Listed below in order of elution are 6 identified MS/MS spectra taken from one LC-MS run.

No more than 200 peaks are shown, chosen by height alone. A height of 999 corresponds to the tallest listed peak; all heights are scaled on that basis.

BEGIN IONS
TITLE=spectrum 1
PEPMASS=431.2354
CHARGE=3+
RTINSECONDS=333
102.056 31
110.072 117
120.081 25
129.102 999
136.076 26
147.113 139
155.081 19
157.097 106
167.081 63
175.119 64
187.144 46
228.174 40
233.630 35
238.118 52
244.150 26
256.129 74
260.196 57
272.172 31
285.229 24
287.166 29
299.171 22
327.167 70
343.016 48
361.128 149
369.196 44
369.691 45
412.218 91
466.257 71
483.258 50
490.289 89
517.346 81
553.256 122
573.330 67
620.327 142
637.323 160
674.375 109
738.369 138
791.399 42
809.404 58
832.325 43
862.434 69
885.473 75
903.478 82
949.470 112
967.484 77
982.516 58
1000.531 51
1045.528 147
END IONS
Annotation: 147.11 y1; 260.20 y2; 490.29 y4; 637.32 y5; 738.37 y6; 369.69 y6^2; 809.40 y7; 967.48 y9; 228.17 b2; 129.10 y1-H2O; 674.38 y6-CH4SO; 791.40 y7-H2O; 862.43 y8-H2O; 903.48 y9-CH4SO; 949.47 y9-H2O; 1000.53 y10-CH4SO; 238.12 int PSA-H2O; 256.13 int PSA; 327.17 int PSAA; 102.06 immonium E
Proposed sequence: VKPSAATM[+15.9949]ETLK
Conf.: 0.99

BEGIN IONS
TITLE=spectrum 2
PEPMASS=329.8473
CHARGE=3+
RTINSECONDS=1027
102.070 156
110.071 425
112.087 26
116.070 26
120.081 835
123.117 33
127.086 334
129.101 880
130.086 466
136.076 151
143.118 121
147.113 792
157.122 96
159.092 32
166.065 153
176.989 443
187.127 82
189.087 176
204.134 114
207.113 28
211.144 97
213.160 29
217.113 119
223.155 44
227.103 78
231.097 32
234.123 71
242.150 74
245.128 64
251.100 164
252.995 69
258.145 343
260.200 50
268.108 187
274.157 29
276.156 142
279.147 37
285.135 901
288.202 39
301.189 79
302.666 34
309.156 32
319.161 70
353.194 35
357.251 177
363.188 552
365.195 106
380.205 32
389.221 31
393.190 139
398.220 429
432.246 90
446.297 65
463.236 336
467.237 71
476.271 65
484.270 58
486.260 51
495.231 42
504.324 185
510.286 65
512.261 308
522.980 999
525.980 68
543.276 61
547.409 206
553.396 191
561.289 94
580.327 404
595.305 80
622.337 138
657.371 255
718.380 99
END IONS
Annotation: 147.11 y1; 276.16 y2; 363.19 y3; 476.27 y4; 285.14 b2; 398.22 b3; 512.26 b4; 129.10 y1-H2O; 130.09 y1-NH3; 258.15 y2-H2O; 380.21 b3-H2O; 495.23 b4-NH3; 484.27 a4; 365.20 int HLN; 110.07 immonium H; 120.08 immonium F
Proposed sequence: FHLNLSEK
Conf.: 0.99

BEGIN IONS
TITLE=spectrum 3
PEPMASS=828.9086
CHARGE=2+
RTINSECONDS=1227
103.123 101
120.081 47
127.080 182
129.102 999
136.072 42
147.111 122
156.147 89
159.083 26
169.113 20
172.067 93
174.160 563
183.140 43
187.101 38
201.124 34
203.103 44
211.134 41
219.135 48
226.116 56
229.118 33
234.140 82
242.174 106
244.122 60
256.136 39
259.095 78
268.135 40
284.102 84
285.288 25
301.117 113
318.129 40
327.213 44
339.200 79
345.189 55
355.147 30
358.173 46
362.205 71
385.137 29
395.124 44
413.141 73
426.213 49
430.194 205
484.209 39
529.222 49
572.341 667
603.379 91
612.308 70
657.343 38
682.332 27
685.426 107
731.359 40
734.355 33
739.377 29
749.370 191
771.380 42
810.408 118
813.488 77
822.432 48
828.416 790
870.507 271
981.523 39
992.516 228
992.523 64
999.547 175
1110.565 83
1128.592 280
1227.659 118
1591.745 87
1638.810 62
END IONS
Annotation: 147.11 y1; 362.21 y3; 572.34 y5; 685.43 y6; 813.49 y8; 870.51 y9; 999.55 y10; 1128.59 y11; 1227.66 y12; 301.12 b3; 529.22 b5; 129.10 y1-H2O; 339.20 int PLQ
Proposed sequence: GNEEVEEGGALPLQSK
Conf.: 0.99

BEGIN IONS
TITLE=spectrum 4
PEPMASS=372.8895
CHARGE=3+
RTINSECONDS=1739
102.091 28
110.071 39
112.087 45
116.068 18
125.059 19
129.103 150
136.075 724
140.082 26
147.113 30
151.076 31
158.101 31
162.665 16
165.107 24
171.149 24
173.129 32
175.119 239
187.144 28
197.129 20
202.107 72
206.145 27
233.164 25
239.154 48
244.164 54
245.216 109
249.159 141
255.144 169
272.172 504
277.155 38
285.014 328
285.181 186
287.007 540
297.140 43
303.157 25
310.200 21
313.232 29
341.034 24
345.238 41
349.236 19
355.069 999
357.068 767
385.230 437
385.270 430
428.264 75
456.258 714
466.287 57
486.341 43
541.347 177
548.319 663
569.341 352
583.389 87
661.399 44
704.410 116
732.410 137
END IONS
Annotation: 175.12 y1; 272.17 y2; 548.32 y4; 661.40 y5; 456.26 b4; 569.34 b5; 732.41 b6; 255.14 y2-NH3; 428.26 a4; 541.35 a5; 704.41 a6; 112.09 immonium R-NH3; 136.08 immonium Y
Proposed sequence: RIDALYLPR
Conf.: 0.99

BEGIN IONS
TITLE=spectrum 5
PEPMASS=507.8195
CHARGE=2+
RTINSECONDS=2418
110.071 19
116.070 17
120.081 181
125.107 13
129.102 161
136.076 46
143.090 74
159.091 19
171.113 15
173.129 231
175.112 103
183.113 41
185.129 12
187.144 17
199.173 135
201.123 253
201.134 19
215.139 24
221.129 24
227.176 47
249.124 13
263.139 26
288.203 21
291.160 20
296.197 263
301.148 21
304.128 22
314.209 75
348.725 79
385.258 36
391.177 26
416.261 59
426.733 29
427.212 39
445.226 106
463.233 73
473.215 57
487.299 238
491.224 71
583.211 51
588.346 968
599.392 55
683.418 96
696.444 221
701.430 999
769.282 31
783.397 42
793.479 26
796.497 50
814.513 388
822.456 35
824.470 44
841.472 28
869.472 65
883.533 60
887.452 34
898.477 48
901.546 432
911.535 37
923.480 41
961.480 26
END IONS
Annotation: 288.20 y2; 416.26 y3; 487.30 y4; 588.35 y5; 701.43 y6; 814.51 y7; 901.55 y8; 201.12 b2; 314.21 b3; 683.42 y6-H2O; 796.50 y7-H2O; 883.53 y8-H2O; 183.11 b2-H2O; 296.20 b3-H2O; 173.13 a2; 187.14 int LT-CO; 215.14 int LT; 227.18 int IL; 301.15 int TAQ
Proposed sequence: LSILTAQLR
Conf.: 0.99

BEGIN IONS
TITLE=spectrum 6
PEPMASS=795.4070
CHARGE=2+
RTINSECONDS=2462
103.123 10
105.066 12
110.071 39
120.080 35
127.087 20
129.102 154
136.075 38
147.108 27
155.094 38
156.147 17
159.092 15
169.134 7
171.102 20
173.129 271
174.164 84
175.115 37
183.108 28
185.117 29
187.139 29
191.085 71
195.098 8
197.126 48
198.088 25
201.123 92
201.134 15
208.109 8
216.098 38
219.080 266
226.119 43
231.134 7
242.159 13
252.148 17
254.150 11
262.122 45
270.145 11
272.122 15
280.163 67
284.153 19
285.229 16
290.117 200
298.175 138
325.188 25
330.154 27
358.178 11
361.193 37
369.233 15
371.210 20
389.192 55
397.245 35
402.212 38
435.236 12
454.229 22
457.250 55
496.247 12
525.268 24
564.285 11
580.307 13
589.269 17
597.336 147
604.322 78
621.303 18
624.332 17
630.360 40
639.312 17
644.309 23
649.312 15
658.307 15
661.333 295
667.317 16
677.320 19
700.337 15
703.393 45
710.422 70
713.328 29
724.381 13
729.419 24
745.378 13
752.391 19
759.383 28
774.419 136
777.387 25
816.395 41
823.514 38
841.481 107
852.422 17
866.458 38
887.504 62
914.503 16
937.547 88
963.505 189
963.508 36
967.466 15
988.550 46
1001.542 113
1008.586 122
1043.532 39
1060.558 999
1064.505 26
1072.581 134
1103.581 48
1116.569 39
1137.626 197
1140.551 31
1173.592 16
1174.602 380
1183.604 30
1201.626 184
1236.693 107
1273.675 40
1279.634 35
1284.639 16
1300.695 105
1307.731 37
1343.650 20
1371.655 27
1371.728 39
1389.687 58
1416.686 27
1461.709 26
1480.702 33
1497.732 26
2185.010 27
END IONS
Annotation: 435.24 y3; 564.29 y4; 661.33 y5; 774.42 y6; 887.50 y7; 1001.54 y8; 1072.58 y9; 1201.63 y10; 1300.70 y11; 1371.73 y12; 219.08 b2; 290.12 b3; 589.27 b6; 816.40 b8; 597.34 y5-CH4SO; 644.31 y5-NH3; 710.42 y6-CH4SO; 937.55 y8-CH4SO; 1008.59 y9-CH4SO; 1137.63 y10-CH4SO; 1183.60 y10-H2O; 1236.69 y11-CH4SO; 1307.73 y12-CH4SO; 226.12 b3-CH4SO; 325.19 b4-CH4SO; 454.23 b5-CH4SO; 525.27 b6-CH4SO; 639.31 b7-CH4SO; 752.39 b8-CH4SO; 191.09 a2; 262.12 a3
Proposed sequence: M[+15.9949]AAVEANLLPEM[+15.9949]LR
Conf.: 0.99

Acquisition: Protease used: trypsin.